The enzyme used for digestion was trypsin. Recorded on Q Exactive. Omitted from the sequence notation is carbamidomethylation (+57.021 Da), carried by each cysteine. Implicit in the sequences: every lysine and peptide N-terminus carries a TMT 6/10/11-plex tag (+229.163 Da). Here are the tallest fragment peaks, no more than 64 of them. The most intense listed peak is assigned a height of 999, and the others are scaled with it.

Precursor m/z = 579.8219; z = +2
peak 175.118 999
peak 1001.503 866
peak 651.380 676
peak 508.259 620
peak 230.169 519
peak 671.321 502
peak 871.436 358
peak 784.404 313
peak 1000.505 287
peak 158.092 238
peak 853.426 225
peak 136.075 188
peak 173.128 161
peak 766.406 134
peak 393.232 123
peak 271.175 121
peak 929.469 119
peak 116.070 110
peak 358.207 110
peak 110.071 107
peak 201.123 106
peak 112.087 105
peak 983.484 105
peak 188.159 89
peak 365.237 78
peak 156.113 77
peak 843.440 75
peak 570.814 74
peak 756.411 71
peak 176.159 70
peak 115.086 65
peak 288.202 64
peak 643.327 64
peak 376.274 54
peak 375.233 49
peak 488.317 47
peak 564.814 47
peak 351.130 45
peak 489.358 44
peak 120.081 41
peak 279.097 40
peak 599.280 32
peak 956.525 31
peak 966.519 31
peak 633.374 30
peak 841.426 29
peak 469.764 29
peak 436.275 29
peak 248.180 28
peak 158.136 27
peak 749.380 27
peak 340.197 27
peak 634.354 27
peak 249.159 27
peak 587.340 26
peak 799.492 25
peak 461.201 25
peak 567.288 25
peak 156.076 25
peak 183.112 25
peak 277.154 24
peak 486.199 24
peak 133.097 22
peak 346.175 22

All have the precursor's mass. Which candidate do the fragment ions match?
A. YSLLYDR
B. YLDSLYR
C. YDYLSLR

C fits best. Matched ions (b and y): 4 for A, 3 for B and 11 for C.

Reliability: very high
Peaks accounted for: 175.118 (y1) | 651.380 (y5) | 508.259 (b2) | 230.169 (intact tag) | 671.321 (b3) | 871.436 (b5) | 784.404 (b4) | 158.092 (y1-NH3) | 853.426 (b5-H2O) | 136.075 (immonium Y) | 173.128 (internal-LS-CO) | 766.406 (y6) | 393.232 (b1) | 271.175 (y2-NH3) | 358.207 (y3-NH3) | 201.123 (internal-LS) | 112.087 (immonium R-NH3) | 365.237 (a1) | 843.440 (a5) | 570.814 (prec-H2O++) | 756.411 (a4) | 288.202 (y2) | 643.327 (a3) | 375.233 (y3) | 488.317 (y4) | 279.097 (internal-DY) | 633.374 (y5-H2O) | 749.380 (y6-NH3) | 634.354 (y5-NH3) | 249.159 (internal-YL-CO) | 183.112 (internal-LS-H2O) | 277.154 (internal-YL)